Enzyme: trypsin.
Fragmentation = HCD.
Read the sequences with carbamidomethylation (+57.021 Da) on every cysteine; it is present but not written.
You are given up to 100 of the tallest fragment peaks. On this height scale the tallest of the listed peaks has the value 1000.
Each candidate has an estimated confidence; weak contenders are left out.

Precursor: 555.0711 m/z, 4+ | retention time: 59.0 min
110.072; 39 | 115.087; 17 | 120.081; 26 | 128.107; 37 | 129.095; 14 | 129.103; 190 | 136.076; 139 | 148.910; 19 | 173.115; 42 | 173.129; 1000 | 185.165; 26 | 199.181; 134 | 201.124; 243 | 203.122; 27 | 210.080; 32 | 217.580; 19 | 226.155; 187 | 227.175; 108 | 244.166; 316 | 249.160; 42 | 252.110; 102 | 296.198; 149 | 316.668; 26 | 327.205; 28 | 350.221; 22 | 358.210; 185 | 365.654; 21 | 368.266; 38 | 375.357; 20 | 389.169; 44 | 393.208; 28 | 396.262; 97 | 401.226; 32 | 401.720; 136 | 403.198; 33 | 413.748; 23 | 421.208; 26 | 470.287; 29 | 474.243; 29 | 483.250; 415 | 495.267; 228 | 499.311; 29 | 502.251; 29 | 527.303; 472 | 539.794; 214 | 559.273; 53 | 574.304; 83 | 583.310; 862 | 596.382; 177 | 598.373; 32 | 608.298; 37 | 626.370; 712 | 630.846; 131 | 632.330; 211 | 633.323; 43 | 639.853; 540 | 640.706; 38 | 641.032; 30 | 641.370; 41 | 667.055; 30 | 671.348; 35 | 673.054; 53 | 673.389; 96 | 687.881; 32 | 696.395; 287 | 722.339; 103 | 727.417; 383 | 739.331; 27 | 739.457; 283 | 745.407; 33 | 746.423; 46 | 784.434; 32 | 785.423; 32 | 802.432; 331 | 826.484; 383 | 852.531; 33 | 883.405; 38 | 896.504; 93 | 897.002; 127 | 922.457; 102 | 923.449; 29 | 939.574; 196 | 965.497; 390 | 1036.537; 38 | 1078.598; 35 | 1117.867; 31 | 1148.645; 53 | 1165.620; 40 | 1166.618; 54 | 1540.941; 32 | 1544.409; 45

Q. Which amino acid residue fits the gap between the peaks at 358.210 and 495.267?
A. The distance between the peaks is 137.057, which fits the residue mass of histidine (H), 137.059.

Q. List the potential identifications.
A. SLPKGIMVLLSIYGLHHNPK, probability 0.99

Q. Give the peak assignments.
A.
110.072 → imm(H)
129.103 → y1-H2O
136.076 → imm(Y)
173.129 → a2
199.181 → LL-CO internal
201.124 → b2
226.155 → y2-H2O
227.175 → LL internal
244.166 → y2
252.110 → HN internal
316.668 → y5++
358.210 → y3
389.169 → HHN internal
393.208 → y7-NH3++
396.262 → LPKG internal
401.226 → GIMV internal
401.720 → y7++
413.748 → b8++
421.208 → SIYG internal
470.287 → b9++
483.250 → y8++
495.267 → y4
502.251 → LHHN internal
527.303 → PKGIM internal
539.794 → y9++
574.304 → y10-H2O++
583.310 → y10++
596.382 → b6
626.370 → PKGIMV internal
630.846 → y11-H2O++
632.330 → y5
639.853 → y11++
640.706 → y17+++
673.054 → y18+++
673.389 → y18+++ isotope
687.881 → y12-NH3++
696.395 → y12++
727.417 → b7
745.407 → y6
802.432 → y7
826.484 → b8
896.504 → y16++
897.002 → y16++ isotope
939.574 → b9
965.497 → y8
1165.620 → y10
1166.618 → y10 isotope

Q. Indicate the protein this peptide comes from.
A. Cytochrome P450 4A11 (CYP4A11, Q02928), residues 404 to 423 (other genes whose proteins hold it: 1).

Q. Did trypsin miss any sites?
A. The number of missed sites is 1: after K4.

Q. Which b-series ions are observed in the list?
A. b2, b6, b7, b8 and b9.

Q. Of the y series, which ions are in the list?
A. y2, y3, y4, y5, y6, y7, y8, y9, y10, y11, y12, y16, y17 and y18.